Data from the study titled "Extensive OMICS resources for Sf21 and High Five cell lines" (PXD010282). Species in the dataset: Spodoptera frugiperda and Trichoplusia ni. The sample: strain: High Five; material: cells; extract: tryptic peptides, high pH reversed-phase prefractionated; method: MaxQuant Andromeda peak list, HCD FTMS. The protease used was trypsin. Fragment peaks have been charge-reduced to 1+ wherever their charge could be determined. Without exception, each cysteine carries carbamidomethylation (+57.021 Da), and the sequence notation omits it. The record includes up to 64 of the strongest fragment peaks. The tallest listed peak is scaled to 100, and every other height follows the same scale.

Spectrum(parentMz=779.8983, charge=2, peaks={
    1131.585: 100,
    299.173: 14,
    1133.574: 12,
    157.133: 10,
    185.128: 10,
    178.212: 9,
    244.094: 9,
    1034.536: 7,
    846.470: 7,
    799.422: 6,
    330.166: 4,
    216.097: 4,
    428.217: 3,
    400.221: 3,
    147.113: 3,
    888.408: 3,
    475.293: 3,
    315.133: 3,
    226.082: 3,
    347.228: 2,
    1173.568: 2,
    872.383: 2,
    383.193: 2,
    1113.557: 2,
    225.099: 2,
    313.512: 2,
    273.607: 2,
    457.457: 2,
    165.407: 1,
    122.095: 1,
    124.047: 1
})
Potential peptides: {"IANEPGMSNAVQSIK": 0.99}
Formula: C65H111N19O23S
Monoisotopic mass: 1557.7821 Da
Source protein: Uncharacterized protein LOC113501095 isoform X1 (LOC113501095, A0A7E5WB21)
Position in protein: 189-203
Neutral mass: 1557.782 Da
Order taken from the database: I1-A2, G6-M7, S8-V11, S13-I14
Peak annotations: y1 = 147.113; y3 = 347.228; y4 = 475.293; y8 = 846.470; y10 = 1034.536; y11 = 1131.585; b2 = 185.128; b3 = 299.173; b4 = 428.217; a2 = 157.133; a4 = 400.221; QS internal = 216.097; NE-H2O internal = 226.082; NE internal = 244.094; ANE internal = 315.133